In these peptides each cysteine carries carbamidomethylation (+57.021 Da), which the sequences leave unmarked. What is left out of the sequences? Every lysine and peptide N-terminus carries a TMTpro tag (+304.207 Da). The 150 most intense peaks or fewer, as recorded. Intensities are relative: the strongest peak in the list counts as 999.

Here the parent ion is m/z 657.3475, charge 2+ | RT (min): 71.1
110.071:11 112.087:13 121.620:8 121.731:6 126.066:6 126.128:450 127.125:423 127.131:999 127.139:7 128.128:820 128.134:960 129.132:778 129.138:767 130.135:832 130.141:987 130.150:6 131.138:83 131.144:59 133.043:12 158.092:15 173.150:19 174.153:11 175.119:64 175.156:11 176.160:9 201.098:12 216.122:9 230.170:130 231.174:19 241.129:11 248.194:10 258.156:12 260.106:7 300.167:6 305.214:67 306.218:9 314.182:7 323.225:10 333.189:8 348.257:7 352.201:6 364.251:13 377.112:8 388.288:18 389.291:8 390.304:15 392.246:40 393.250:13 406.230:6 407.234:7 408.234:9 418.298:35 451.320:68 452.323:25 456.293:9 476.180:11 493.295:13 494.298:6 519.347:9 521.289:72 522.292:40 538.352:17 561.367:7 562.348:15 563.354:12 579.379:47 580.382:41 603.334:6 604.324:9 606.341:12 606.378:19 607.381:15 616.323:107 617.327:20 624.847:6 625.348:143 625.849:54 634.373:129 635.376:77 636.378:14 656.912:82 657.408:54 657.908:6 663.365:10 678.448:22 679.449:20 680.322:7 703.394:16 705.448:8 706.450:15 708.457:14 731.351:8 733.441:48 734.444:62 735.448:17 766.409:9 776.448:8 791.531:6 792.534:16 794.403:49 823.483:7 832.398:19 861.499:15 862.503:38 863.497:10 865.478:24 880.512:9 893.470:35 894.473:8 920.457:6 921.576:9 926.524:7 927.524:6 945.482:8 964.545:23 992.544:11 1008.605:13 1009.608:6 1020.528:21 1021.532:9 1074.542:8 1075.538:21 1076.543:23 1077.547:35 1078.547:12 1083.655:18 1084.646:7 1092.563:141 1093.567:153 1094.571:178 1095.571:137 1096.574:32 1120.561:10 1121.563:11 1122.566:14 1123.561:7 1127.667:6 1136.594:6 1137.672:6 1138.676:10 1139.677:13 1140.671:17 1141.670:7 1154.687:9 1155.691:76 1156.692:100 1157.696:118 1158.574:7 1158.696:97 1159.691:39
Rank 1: LTDCVVM(ox)R [high]
Mods: oxidation on M7
Chemical formula: C48[13C]7H97N13[15N]2O17S2
Theoretical neutral mass: 1312.6804 Da
Precursor mass error: +0.0 ppm
Intensity explained: 75%
Bonds covered: 7 of 7
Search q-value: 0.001
Order not fixed by the main ion series: none
Peak annotations: 175.119: y(1) | 680.322: y(5) | 418.298: b(1) | 519.347: b(2) | 634.373: b(3) | 794.403: b(4) | 893.470: b(5) | 992.544: b(6) | 158.092: y(1)-NH3 | 258.156: y(2)-CH4SO | 456.293: y(4)-CH4SO | 616.323: y(5)-CH4SO | 731.351: y(6)-CH4SO | 832.398: y(7)-CH4SO | 1121.563: b(7)-H2O | 390.304: a(1) | 606.378: a(3) | 766.409: a(4) | 865.478: a(5) | 964.545: a(6) | 625.348: p-CH4SO^2+ | 112.087: immonium R-NH3 | 133.043: immonium C(cam) | 305.214: tag ion | 126.128: tag reporter | 127.125: tag reporter | 127.131: tag reporter | 127.139: tag reporter | 128.128: tag reporter | 128.134: tag reporter | 129.132: tag reporter | 129.138: tag reporter | 130.135: tag reporter | 130.141: tag reporter | 131.138: tag reporter | 131.144: tag reporter | 306.218: tag ion M+1 | 607.381: a(3) M+1 | 617.327: y(5)-CH4SO M+1 | 625.849: p-CH4SO^2+ M+1 | 635.376: b(3) M+1 | 636.378: b(3) M+2 | 894.473: b(5) M+1 | 1122.566: b(7)-H2O M+1 | 1123.561: b(7)-H2O M+2

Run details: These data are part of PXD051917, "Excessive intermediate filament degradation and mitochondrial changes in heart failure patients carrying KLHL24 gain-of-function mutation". The sample material stems from Homo sapiens. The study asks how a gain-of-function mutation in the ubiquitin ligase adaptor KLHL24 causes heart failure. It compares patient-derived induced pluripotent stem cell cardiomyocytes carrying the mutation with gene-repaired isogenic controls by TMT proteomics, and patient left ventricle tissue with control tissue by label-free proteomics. enzyme=trypsin. Fragmentation by HCD; spectra measured on Orbitrap Exploris 480.